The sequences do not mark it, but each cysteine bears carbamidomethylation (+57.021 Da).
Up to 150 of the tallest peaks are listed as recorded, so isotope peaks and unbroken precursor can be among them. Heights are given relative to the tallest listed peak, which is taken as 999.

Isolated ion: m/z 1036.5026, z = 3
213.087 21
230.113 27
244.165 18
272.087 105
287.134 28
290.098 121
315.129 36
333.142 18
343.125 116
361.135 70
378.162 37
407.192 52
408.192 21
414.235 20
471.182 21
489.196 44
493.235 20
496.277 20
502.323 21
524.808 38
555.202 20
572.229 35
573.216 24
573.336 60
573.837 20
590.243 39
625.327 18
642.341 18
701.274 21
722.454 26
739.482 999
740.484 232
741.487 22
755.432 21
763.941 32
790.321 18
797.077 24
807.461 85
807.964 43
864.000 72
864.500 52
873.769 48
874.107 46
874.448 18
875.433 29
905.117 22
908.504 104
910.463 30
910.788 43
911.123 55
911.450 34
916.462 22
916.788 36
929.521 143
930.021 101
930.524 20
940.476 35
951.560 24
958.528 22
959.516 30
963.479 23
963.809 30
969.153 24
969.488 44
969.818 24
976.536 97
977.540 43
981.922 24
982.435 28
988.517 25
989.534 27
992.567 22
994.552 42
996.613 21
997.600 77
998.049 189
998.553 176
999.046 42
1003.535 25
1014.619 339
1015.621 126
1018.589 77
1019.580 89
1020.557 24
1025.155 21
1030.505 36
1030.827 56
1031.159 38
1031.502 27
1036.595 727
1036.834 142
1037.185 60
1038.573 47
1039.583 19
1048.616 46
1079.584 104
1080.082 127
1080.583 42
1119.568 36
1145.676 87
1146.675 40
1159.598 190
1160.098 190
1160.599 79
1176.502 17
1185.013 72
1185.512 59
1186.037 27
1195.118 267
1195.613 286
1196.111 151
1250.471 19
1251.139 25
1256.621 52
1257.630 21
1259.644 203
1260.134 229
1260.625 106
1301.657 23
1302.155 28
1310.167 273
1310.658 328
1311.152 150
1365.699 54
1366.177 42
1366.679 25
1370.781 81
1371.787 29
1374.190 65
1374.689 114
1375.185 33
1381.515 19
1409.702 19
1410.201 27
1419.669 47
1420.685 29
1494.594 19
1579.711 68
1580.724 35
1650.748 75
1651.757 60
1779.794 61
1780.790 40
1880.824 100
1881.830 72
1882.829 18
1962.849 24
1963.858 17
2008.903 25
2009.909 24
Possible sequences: {"SDSAQTEACYHMLSRPQPPPDPLLLQR": "99%"}
PTMs: only the fixed ones; Formula: C133H211N39O43S2; Theoretical neutral mass: 3106.4964 Da; Cleavages seen: 18 of 26; Source protein: Fermitin family homolog 3 (FERMT3, Q86UX7); Position in protein: 186-212; Protein's organism: Homo sapiens; Precursor neutral mass: 3106.486 Da; Residues whose order the peaks leave open: S1-D2, P16-Q17, P20-D21, P22-R27
Ions assigned: int. PD 213.087, int. QT 230.113, b3-H2O+ 272.087, int. SAQ 287.134, b3+ 290.098, a4+ 333.142, b4-H2O+ 343.125, b4+ 361.135, int. PPPD 407.192, int. PPPD M+1 408.192, b5-H2O+ 471.182, b5+ 489.196, y9++ 524.808, b6-H2O+ 572.229, b6-NH3+ 573.216, y10++ 573.336, y10++ M+1 573.837, b6+ 590.243, b7-H2O+ 701.274, y6-NH3+ 722.454, y6+ 739.482, y6+ M+1 740.484, y6+ M+2 741.487, y13-NH3++ 755.432, y13++ 763.941, b8+ 790.321, y14++ 807.461, y14++ M+1 807.964, y15++ 864.000, y15++ M+1 864.500, y16++ 929.521, y16++ M+1 930.021, y16++ M+2 930.524, y8+ 951.560, y25+++ 969.153, y25+++ M+1 969.488, y25+++ M+2 969.818, b17++ 981.922, y17-NH3++ 989.534, y17++ 998.049, y17++ M+1 998.553, p-H2O+++ 1030.505, p-NH3+++ 1030.827, p-NH3+++ M+1 1031.159, p-NH3+++ M+2 1031.502, y9+ 1048.616, y18++ 1079.584, y18++ M+1 1080.082, y18++ M+2 1080.583, y10+ 1145.676, y10+ M+1 1146.675, y19++ 1159.598, y19++ M+1 1160.098, y19++ M+2 1160.599, b21-NH3++ 1176.502, b21++ 1185.013, b21++ M+1 1185.512, y20++ 1195.118, y20++ M+1 1195.613, y20++ M+2 1196.111, b11+ 1250.471, y21++ 1259.644, y22-NH3++ 1301.657, y22-NH3++ M+1 1302.155, y22++ 1310.167, y22++ M+1 1310.658, y22++ M+2 1311.152, y12+ 1370.781, y12+ M+1 1371.787, y23++ 1374.190, y23++ M+1 1374.689, y23++ M+2 1375.185, b12+ 1381.515, y24++ 1409.702, y24++ M+1 1410.201, b13+ 1494.594, b17+ 1962.849, b17+ M+1 1963.858

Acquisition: The sample material stems from Homo sapiens. Conditions of this sample: clinical group: rheumatoid arthritis; material: CD8+ T cells; method: LC-MS/MS Q Exactive. The experiment used HCD for fragmentation.